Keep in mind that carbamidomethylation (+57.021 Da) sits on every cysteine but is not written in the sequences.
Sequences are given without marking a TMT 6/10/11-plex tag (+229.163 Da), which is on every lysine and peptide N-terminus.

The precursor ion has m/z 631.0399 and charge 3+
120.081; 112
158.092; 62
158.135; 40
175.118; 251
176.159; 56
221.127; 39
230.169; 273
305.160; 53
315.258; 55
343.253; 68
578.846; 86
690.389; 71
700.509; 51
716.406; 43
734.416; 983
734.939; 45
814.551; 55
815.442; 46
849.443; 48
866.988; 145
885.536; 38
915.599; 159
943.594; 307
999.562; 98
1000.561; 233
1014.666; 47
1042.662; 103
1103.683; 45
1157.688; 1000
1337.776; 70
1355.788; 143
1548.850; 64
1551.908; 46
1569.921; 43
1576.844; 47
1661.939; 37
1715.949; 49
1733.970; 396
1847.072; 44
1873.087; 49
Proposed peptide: IKNEVDPTLTFR
Estimated probability: 99%
Not ruled out: none close
Modifications: only the fixed ones
Matched intensity: 73%
Backbone bonds with an ion: 10 of 11
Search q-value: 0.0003
Neutral mass: 1890.098 Da
Order not shown by the fragments: P7-T8
Ions assigned:
- 120.08: imm. F
- 158.09: y1-NH3
- 175.12: y1
- 230.17: intact tag
- 305.16: y2-NH3
- 315.26: a1
- 343.25: b1
- 700.51: b2
- 716.41: y6-H2O
- 734.42: y6
- 734.94: b9++
- 814.55: b3
- 849.44: y7
- 915.60: a4
- 943.59: b4
- 1014.67: a5
- 1042.66: b5
- 1157.69: b6
- 1337.78: b8-H2O
- 1355.79: b8
- 1548.85: y11
- 1551.91: b10-H2O
- 1569.92: b10

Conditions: The sample under study is from Nematostella vectensis. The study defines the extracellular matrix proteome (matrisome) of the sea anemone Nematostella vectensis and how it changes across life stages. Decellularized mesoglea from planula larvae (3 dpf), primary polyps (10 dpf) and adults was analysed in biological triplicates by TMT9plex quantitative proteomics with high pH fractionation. Sample details: material: decellularized mesoglea (extracellular matrix). The proteins had been digested by trypsin. Instrument used: Q Exactive.